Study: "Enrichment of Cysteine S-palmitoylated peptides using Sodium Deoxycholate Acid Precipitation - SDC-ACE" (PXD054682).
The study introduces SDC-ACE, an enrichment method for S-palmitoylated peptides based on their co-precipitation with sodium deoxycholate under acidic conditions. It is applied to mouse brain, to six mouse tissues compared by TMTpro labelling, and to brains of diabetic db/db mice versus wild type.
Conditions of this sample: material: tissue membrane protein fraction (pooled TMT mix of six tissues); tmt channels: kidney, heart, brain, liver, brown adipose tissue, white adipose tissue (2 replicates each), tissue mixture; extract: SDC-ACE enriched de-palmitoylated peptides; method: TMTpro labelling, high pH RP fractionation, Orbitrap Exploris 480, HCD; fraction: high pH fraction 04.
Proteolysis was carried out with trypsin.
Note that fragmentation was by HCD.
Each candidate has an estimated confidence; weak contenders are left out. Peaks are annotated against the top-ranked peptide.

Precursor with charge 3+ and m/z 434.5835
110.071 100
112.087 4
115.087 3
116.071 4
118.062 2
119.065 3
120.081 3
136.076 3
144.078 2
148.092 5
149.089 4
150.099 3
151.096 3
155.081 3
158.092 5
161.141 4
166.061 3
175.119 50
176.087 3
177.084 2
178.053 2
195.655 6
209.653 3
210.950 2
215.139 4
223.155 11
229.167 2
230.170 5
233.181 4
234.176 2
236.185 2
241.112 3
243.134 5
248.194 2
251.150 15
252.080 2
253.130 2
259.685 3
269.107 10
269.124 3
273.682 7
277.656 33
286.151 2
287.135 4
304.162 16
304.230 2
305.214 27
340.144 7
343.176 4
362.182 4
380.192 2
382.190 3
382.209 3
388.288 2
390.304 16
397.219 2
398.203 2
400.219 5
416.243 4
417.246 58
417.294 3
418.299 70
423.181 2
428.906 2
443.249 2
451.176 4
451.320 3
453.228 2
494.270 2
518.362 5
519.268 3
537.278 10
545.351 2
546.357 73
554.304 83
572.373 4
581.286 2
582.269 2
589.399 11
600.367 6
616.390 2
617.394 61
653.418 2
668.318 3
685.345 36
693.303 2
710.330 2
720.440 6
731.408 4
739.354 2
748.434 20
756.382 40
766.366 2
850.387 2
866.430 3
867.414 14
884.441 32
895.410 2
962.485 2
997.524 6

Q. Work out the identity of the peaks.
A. 175.12: y1, 304.16: y2, 417.25: y3, 554.30: y4, 277.66: y4²⁺, 685.35: y5, 343.18: y5²⁺, 756.38: y6, 884.44: y7, 418.30: b1, 546.36: b2, 617.39: b3, 748.43: b4, 443.25: b5²⁺, 158.09: y1-NH3, 286.15: y2-H2O, 287.14: y2-NH3, 400.22: y3-NH3, 537.28: y4-NH3, 668.32: y5-NH3, 739.35: y6-NH3, 866.43: y7-H2O, 867.41: y7-NH3, 600.37: b3-NH3, 731.41: b4-NH3, 390.30: a1, 518.36: a2, 589.40: a3, 720.44: a4, 428.91: parent-NH3³⁺, 215.14: internal-LE-CO, 223.16: internal-HL-CO, 241.11: internal-MH-CO, 243.13: internal-LE, 251.15: internal-HL, 269.11: internal-MH, 340.14: internal-AMH, 362.18: internal-HLE-H2O, 380.19: internal-HLE, 382.19: internal-MHL, 453.23: internal-AMHL, 110.07: immonium H, 112.09: immonium R-NH3, 305.21: tag ion

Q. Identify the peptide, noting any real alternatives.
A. [TMTpro]-LQAMHLER [99%]

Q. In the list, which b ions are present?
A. b1, b2, b3, b4 and b5.

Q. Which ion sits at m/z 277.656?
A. m/z 277.656 is assigned as y4²⁺, that is, the last 4 residues (HLER), charge 2+.

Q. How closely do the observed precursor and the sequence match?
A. The deviation from the calculated m/z of 434.5822 is +3.1 ppm.